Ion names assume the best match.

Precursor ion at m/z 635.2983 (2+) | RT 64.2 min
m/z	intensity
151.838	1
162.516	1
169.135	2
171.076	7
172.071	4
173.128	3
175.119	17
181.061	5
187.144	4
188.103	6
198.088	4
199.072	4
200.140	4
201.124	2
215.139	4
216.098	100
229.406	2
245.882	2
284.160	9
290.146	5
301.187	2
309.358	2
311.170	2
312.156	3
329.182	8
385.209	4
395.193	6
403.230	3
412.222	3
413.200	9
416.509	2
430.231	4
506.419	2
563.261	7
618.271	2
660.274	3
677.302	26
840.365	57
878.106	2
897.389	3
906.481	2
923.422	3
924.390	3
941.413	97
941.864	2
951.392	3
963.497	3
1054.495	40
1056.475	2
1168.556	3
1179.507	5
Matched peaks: [(175.119, "y1+"), (290.146, "y2+"), (403.230, "y3+"), (563.261, "y4+"), (677.302, "y5+"), (840.365, "y6+"), (941.413, "y7+"), (1054.495, "y8+"), (216.098, "b2+"), (329.182, "b3+"), (430.231, "b4+"), (660.274, "y5-NH3+"), (924.390, "y7-NH3+"), (198.088, "b2-H2O+"), (199.072, "b2-NH3+"), (311.170, "b3-H2O+"), (312.156, "b3-NH3+"), (412.222, "b4-H2O+"), (413.200, "b4-NH3+"), (188.103, "a2+"), (301.187, "a3+"), (187.144, "internal-IT-CO"), (215.139, "internal-IT")]
Interpretation: TNITYNC(cam)LDR
Conf.: very strong, 99%
Mods: carbamidomethylation on C7; Monoisotopic mass: 1268.5819 Da; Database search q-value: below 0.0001; Order not shown by the fragments: T1-N2

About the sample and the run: The analysed material came from Aquifex aeolicus. Cells lysed, total soluble and membrane proteins solubilised in 5% SDS, trypsin digested on S-Trap micro columns; nano-LC C18 (EASY-spray) on Q Exactive Plus, top-10 data-dependent acquisition, Proteome Discoverer/Sequest search. Experimental condition: strain: VF5; material: cells; medium: SME mineral medium with H2/CO2 and thiosulfate; time: late exponential phase; extract: soluble fraction. Digestion protease: trypsin. The technique used to fragment the peptides was HCD.